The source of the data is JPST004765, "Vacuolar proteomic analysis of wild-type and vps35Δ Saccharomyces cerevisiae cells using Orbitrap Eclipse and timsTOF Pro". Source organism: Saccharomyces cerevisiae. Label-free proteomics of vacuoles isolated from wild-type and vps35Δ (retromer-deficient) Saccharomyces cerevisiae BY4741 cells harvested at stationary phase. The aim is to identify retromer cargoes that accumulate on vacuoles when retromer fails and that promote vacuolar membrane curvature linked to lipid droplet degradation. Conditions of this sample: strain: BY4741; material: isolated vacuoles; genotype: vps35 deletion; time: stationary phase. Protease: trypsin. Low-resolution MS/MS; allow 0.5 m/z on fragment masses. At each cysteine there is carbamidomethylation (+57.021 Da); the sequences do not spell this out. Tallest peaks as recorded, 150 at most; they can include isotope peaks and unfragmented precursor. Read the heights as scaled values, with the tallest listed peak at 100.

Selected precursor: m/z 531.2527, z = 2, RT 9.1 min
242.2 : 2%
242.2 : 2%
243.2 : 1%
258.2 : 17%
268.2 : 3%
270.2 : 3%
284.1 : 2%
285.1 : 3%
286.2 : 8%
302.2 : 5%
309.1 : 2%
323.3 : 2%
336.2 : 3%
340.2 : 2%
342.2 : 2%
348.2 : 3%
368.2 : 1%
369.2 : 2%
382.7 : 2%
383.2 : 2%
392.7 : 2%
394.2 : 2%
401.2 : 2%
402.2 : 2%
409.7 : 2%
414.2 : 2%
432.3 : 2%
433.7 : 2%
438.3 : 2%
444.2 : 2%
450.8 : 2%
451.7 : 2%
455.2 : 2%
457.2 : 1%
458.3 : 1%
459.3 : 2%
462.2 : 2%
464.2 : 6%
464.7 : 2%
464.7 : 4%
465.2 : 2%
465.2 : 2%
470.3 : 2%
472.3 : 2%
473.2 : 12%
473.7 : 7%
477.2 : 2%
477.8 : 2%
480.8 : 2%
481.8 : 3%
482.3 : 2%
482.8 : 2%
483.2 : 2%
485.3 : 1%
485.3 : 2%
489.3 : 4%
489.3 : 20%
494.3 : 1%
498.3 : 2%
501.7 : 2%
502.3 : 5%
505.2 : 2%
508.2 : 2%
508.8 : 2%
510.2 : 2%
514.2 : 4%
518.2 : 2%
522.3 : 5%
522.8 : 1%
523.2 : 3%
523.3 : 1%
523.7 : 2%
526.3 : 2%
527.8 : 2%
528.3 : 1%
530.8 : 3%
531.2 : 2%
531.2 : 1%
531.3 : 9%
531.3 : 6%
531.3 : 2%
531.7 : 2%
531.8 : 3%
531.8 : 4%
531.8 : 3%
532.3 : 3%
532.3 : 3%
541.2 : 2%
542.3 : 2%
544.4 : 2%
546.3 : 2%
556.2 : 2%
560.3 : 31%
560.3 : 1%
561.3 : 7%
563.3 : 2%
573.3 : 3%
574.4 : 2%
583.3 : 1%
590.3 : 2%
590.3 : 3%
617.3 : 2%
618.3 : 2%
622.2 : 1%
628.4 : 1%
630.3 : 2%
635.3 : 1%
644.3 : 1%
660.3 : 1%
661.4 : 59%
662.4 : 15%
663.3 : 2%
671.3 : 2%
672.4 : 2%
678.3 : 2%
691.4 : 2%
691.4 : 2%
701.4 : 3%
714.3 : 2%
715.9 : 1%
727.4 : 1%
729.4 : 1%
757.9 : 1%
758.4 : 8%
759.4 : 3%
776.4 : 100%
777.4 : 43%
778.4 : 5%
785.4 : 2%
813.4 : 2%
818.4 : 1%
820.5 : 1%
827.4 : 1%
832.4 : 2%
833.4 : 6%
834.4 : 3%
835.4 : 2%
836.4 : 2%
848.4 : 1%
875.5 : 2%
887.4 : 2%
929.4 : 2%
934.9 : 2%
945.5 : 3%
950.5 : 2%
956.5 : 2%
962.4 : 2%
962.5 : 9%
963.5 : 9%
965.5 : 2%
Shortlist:
1. VWDTAGQER (confidence 99%)
PTMs: none
Monoisotopic mass: 1060.4938 Da
Error: -2.8 ppm
Share of listed intensity explained: 50%
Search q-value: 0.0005
From protein: Ypt/Rab-type GTPase YPT7 (YPT7, P32939)
Location: 62-70
Order not shown by the fragments: Q7-R9
Fragment annotation:
- 258.2: a2
- 268.2: b2-H2O
- 286.2: b2
- 383.2: b3-H2O
- 401.2: b3
- 432.3: y3
- 489.3: y4
- 502.3: b4
- 560.3: y5
- 573.3: b5
- 661.4: y6
- 662.4: y6 isotope
- 776.4: y7
- 777.4: y7 isotope
- 945.5: y8-NH3
- 962.5: y8